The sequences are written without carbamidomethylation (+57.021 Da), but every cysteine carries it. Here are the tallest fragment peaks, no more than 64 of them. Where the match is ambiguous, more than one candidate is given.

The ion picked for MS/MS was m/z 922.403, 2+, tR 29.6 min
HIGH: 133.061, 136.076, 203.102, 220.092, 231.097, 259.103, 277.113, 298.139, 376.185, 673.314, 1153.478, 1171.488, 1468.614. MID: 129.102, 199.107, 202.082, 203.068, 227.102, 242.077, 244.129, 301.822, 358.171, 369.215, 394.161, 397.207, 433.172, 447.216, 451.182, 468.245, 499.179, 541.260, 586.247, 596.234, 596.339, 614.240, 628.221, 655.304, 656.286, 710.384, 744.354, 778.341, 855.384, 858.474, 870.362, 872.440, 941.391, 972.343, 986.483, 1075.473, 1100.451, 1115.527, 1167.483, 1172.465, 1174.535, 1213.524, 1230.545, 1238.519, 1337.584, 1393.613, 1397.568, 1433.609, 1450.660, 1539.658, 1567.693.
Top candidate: TQ[Deamidated]YGYDENKAPEAVGSN
Assignment confidence: 98%
Mods: deamidation on Q2; Calculated mass: 1842.7908 Da; Matched intensity: 84%; Cleavages seen: 14 of 16; Protein: ACB domain-containing protein (SMACR_01001, A0A8S8ZKQ8); Protein's organism: Sordaria macrospora; Order taken from the database: T1-Q2, P11-E12
Fragment matches: 133.06 (y1+), 1171.49 (b10+), 231.10 (b2+), 673.31 (y7+), 136.08 (immonium Y), 220.09 (y2+), 298.14 (internal-APE), 259.10 (y3-H2O+), 203.10 (a2+), 1153.48 (b10-H2O+), 277.11 (y3+), 1468.61 (b13+), 376.19 (y4+), 397.21 (internal-PEAV), 1450.66 (y14+), 227.10 (internal-PE), 1230.55 (y12+), 1567.69 (b14+), 1397.57 (b12+), 744.35 (y8+), 499.18 (internal-YGYD), 1393.61 (y13+), 451.18 (b4+), 447.22 (y5+), 358.17 (y4-H2O+), 872.44 (y9+), 986.48 (y10+), 244.13 (internal-VGS), 203.07 (y2-NH3+), 394.16 (b3+), 655.30 (y7-H2O+), 202.08 (y2-H2O+), 1115.53 (y11+), 1100.45 (b9+), 1433.61 (y14-NH3+), 541.26 (internal-PEAVGS), 1213.52 (y12-NH3+), 596.23 (b5-H2O+), 433.17 (b4-H2O+), 656.29 (y7-NH3+), 614.24 (b5+), 586.25 (b10++), 972.34 (b8+), 199.11 (internal-PE-CO)

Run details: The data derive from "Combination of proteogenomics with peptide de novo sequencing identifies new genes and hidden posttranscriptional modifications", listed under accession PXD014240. Sample organism: Sordaria macrospora. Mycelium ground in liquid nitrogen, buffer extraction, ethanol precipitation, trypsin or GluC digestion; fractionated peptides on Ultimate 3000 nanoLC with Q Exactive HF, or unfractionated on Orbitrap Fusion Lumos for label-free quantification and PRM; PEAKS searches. Sample details: strain: R19027 (wild type); genotype: wild type; genome: PRJNA391581; material: mycelium; time: 7 days; medium: BMM liquid medium; method: trypsin digestion, pH 8. The protease used was trypsin.